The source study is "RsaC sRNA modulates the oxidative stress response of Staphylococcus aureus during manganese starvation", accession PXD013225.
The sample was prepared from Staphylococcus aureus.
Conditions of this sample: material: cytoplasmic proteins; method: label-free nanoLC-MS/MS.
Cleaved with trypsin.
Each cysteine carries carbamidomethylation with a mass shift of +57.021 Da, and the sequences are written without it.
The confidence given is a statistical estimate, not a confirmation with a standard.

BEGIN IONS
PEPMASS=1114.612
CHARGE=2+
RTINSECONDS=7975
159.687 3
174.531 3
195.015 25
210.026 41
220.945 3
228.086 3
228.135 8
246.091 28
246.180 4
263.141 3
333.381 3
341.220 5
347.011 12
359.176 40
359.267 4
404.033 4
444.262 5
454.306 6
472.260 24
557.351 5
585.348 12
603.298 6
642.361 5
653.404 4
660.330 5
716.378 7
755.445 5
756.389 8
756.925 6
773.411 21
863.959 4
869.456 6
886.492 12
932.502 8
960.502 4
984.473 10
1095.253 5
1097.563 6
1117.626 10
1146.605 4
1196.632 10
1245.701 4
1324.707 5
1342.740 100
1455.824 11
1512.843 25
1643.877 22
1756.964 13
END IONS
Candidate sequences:
* MNIILMGLPGAGKGTQASEIVK, probability 0.99
Intensity explained: 68%; Bonds covered: 11 of 21; Protein match: Adenylate kinase (adk, P65201); Protein positions: 1-22; Protein's organism: Staphylococcus aureus; Measured neutral mass: 2227.209 Da; Order taken from the database: M1-N2, P9-A11, G12-K13, G14-E19, V21-K22
Fragment assignments: 246.180 y2; 359.267 y3; 932.502 y9; 1117.626 y11; 1342.740 y14; 1455.824 y15; 1512.843 y16; 756.925 y16++; 1643.877 y17; 1756.964 y18; 246.091 b2; 359.176 b3; 472.260 b4; 585.348 b5; 716.378 b6; 773.411 b7; 886.492 b8; 756.389 b7-NH3; 869.456 b8-NH3; 444.262 a4; 557.351 a5; 228.135 int(NI); 341.220 int(NII); 454.306 int(NIIL)